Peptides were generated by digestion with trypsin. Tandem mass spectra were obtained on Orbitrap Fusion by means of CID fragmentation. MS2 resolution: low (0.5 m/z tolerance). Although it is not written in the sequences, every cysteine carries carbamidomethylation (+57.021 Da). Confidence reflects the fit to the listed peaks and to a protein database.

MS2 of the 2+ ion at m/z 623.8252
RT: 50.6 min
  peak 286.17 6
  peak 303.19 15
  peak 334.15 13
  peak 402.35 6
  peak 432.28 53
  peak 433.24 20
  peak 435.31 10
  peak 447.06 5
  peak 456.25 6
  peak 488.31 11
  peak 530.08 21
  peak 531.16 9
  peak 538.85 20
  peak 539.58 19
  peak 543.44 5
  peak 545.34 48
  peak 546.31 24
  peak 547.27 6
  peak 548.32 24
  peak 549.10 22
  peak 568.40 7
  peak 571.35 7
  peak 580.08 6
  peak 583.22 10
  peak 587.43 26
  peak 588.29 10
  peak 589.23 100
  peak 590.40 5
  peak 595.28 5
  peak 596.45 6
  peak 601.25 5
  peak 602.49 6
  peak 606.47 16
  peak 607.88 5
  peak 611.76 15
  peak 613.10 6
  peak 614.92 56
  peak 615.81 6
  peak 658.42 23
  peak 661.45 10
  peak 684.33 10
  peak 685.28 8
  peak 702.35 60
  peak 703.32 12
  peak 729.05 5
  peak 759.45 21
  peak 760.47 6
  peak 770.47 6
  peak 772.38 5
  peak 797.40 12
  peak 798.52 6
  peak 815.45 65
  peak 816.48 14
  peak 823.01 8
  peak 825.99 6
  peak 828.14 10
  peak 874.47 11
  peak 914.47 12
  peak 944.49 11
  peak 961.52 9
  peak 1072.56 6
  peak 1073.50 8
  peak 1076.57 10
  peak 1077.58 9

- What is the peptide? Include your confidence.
  GLDSDTLLEQR 99%

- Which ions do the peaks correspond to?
  y2 at 303.19; y3 at 432.28; y4 at 545.34; y5 at 658.42; y6 at 759.45; y7 at 874.47; y8 at 961.52; y9 at 1076.57; y9 2+ at 538.85; y10 2+ at 595.28; b5 at 488.31; b6 at 589.23; b7 at 702.35; b8 at 815.45; b9 at 944.49; b10 at 1072.56; b6-H2O at 571.35; b7-H2O at 684.33; b8-H2O at 797.40; prec-H2O 2+ at 614.92; y3 isotope at 433.24; b6 isotope at 590.40; b7 isotope at 703.32; y6 isotope at 760.47; b8-H2O isotope at 798.52; b8 isotope at 816.48

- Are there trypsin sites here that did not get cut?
  Missed sites: 0.

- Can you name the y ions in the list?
  y2, y3, y4, y5, y6, y7, y8, y9 and y10.

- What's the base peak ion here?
  The signal at m/z 589.23 is annotated b6: the first 6 residues (GLDSDT), charge 1+.